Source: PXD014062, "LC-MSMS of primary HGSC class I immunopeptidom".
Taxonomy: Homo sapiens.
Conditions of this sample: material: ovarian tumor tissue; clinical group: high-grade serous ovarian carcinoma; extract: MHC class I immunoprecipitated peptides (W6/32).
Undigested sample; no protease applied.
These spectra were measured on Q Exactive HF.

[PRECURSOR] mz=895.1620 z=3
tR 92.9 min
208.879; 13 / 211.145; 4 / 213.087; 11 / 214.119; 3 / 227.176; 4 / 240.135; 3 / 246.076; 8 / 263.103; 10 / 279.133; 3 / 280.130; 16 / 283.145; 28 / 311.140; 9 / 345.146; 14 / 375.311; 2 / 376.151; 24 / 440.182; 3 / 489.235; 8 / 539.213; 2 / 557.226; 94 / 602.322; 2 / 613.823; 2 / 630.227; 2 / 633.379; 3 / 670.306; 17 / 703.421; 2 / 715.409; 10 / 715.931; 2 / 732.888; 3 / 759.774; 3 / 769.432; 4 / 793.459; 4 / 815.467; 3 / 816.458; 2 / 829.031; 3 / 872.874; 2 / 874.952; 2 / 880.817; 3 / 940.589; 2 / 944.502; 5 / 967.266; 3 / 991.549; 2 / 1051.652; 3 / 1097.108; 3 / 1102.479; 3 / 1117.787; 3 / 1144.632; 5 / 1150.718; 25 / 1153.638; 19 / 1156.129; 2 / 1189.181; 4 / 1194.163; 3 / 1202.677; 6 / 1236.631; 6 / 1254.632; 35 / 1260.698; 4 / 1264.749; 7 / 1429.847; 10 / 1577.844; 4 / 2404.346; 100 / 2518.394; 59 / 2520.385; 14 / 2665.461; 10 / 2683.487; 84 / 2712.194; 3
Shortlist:
1. YFEKSKEQLTPLIKKAGTELVNF | 90%
Mods: none
Molecular formula: C125H199N29O36
Monoisotopic mass: 2682.4633 Da
Share of listed intensity explained: 43%
Backbone bonds with an ion: 8 of 22
Protein match: Apolipoprotein A-II (APOA2, P02652)
Residues: 64-86
Precursor neutral mass: 2682.464 Da
Fragment matches:
208.879; 13 (?) / 211.145; 4 (int. PL) / 213.087; 11 (?) / 214.119; 3 (int. VN) / 227.176; 4 (int. LI) / 240.135; 3 (?) / 246.076; 8 (?) / 263.103; 10 (y2-NH3) / 279.133; 3 (?) / 280.130; 16 (y2) / 283.145; 28 (a2) / 311.140; 9 (b2) / 345.146; 14 (?) / 375.311; 2 (?) / 376.151; 24 (?) / 440.182; 3 (b3) / 489.235; 8 (?) / 539.213; 2 (?) / 557.226; 94 (?) / 602.322; 2 (?) / 613.823; 2 (?) / 630.227; 2 (?) / 633.379; 3 (?) / 670.306; 17 (?) / 703.421; 2 (?) / 715.409; 10 (?) / 715.931; 2 (?) / 732.888; 3 (b12²⁺) / 759.774; 3 (?) / 769.432; 4 (?) / 793.459; 4 (?) / 815.467; 3 (?) / 816.458; 2 (?) / 829.031; 3 (?) / 872.874; 2 (?) / 874.952; 2 (?) / 880.817; 3 (?) / 940.589; 2 (?) / 944.502; 5 (?) / 967.266; 3 (?) / 991.549; 2 (?) / 1051.652; 3 (?) / 1097.108; 3 (?) / 1102.479; 3 (?) / 1117.787; 3 (?) / 1144.632; 5 (b20-NH3²⁺) / 1150.718; 25 (?) / 1153.638; 19 (?) / 1156.129; 2 (?) / 1189.181; 4 (?) / 1194.163; 3 (b21-NH3²⁺) / 1202.677; 6 (b21²⁺) / 1236.631; 6 (b10-H2O) / 1254.632; 35 (b10) / 1260.698; 4 (y22²⁺) / 1264.749; 7 (?) / 1429.847; 10 (y13) / 1577.844; 4 (b13) / 2404.346; 100 (b21) / 2518.394; 59 (b22) / 2520.385; 14 (y22) / 2665.461; 10 (?) / 2683.487; 84 (?) / 2712.194; 3 (?)